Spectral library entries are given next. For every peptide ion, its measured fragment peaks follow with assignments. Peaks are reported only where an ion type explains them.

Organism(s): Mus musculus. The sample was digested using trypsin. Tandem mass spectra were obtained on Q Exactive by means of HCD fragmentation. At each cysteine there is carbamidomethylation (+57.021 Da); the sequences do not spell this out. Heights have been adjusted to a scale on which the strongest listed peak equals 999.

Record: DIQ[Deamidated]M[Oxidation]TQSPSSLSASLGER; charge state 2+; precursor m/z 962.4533
201.123:210 [a2]
229.117:145 [b2]
277.085:94 [int Q[Deamidated]M[Oxidation]]
358.160:72 [b3]
361.183:80 [y3]
377.148:75 [int M[Oxidation]TQ]
464.179:59 [int M[Oxidation]TQS]
474.267:64 [y4]
505.194:66 [b4]
561.300:138 [y5]
606.249:77 [b5]
632.334:52 [y6]
719.368:184 [y7]
919.485:93 [y9]
1006.516:63 [y10]
1103.568:999 [y11]
1190.600:607 [y12]
1301.633:92 [y13-NH3]
1318.657:156 [y13]
1419.703:220 [y14]
1502.749:62 [y15-CH4SO]
Reliability: 99%

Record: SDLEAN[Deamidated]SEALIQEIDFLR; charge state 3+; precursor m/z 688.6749
158.092:120 [y1-NH3]
175.071:139 [a2]
175.119:464 [y1]
199.071:55 [int SE-H2O]
201.087:83 [int EA]
201.123:381 [int DL-CO]
203.065:209 [b2]
215.139:116 [int LE-CO]
217.082:56 [int SE]
225.123:54 [int LE-H2O]
229.118:145 [int DL]
240.097:71 [int QE-H2O]
242.149:185 [int IQ]
243.134:239 [int LE]
258.108:141 [int QE]
274.102:65 [int AN[Deamidated]S]
288.118:50 [int SEA]
288.155:51 [a3]
288.201:101 [y2]
314.097:89 [int N[Deamidated]SE-H2O]
314.171:149 [int LEA]
316.150:182 [b3]
332.108:77 [int N[Deamidated]SE]
340.149:48 [int DLE-H2O]
358.161:47 [int DLE]
371.191:91 [int IQE]
376.188:48 [int IDF]
403.145:239 [int EAN[Deamidated]S]
435.270:659 [y3]
445.193:130 [b4]
451.740:211 [y7-H2O²⁺]
484.276:50 [int LIQE]
488.234:89 [a5]
498.220:83 [b5-H2O]
516.229:188 [b5]
550.297:501 [y4]
631.259:60 [b6]
646.359:65 [y5-NH3]
663.381:544 [y5]
700.278:50 [b7-H2O]
718.292:49 [b7]
774.407:69 [y6-H2O]
792.424:851 [y6]
829.318:71 [b8-H2O]
847.330:64 [b8]
900.358:88 [b9-H2O]
902.473:238 [y7-H2O]
903.458:574 [y7-NH3]
918.365:137 [b9]
920.482:999 [y7]
1013.439:70 [b10-H2O]
1031.453:86 [b10]
1033.566:519 [y8]
1146.647:161 [y9]
1217.684:70 [y10]
Reliability: 98%